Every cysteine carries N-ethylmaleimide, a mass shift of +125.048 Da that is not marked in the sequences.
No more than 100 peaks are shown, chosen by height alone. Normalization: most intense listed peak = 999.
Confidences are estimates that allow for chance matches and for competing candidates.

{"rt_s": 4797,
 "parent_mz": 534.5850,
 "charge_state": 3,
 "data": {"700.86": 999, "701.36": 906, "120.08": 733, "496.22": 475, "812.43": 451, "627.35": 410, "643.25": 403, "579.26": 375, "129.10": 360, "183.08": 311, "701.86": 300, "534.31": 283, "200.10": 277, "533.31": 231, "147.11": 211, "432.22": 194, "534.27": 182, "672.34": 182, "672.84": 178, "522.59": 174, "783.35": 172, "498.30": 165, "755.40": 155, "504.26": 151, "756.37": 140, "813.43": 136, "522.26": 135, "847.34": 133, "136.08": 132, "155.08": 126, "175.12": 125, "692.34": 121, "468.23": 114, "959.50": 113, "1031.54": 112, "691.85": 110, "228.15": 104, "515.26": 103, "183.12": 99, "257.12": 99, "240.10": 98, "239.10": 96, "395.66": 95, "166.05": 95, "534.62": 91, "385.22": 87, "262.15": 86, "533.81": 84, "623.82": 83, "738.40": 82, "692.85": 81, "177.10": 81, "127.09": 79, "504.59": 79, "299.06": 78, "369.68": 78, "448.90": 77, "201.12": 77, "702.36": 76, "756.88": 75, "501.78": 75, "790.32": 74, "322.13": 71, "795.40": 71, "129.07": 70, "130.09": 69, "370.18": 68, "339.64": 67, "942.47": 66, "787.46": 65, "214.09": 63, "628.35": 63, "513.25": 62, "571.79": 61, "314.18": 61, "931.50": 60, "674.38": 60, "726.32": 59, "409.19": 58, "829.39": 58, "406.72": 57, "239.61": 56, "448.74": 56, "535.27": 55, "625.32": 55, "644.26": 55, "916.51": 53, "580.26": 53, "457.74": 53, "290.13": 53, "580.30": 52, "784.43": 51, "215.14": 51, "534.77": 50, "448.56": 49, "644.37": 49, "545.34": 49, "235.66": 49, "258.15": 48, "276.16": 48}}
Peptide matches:
1. LRDIEQGFM(+15.99)SM(+15.99)SR | high
Modified residues: oxidation on M9 and oxidation on M11; Elemental formula: C65H108N20O23S2; Calculated mass: 1600.7338 Da; Precursor mass error: -0.4 ppm; Matched intensity: 38%; Backbone bonds with an ion: 10 of 12; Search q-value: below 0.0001; Protein: Dynamin (shi, P27619); Protein's organism: Drosophila melanogaster; Measured neutral mass: 1600.733 Da
Ion assignments: immonium F = 120.08 | b(2)-NH3²⁺ = 127.09 | y(1) = 175.12 | y(4)-H2O²⁺ = 239.61 | y(4)-NH3²⁺ = 240.10 | y(2) = 262.15 | y(5)-CH4SO²⁺ = 290.13 | b(5)²⁺ = 314.18 | y(5)²⁺ = 322.13 | b(3) = 385.22 | y(6)²⁺ = 395.66 | b(7)²⁺ = 406.72 | y(3) = 409.19 | y(4)-CH4SO = 432.22 | y(4) = 496.22 | b(4) = 498.30 | prec-CH4SO³⁺ = 513.25 | y(5)-CH4SO = 579.26 | y(5)-CH4SO+i = 580.26 | b(5) = 627.35 | b(5)+i = 628.35 | y(5) = 643.25 | y(5)+i = 644.26 | y(6)-CH4SO = 726.32 | b(6) = 755.40 | y(7)-CH4SO = 783.35 | a(7) = 784.43 | y(6) = 790.32 | b(7)-NH3 = 795.40 | b(7) = 812.43 | b(7)+i = 813.43 | y(7) = 847.34 | a(8) = 931.50 | b(8)-NH3 = 942.47 | b(8) = 959.50

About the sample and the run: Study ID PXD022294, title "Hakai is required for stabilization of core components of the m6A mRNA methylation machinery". The sample material stems from Drosophila melanogaster. Conditions of this sample: strain: S2R+; material: cells; genotype: control knockdown (lacZ dsRNA). The sample was digested using trypsin. The spectra come from Q Exactive Plus, and fragmentation was by HCD.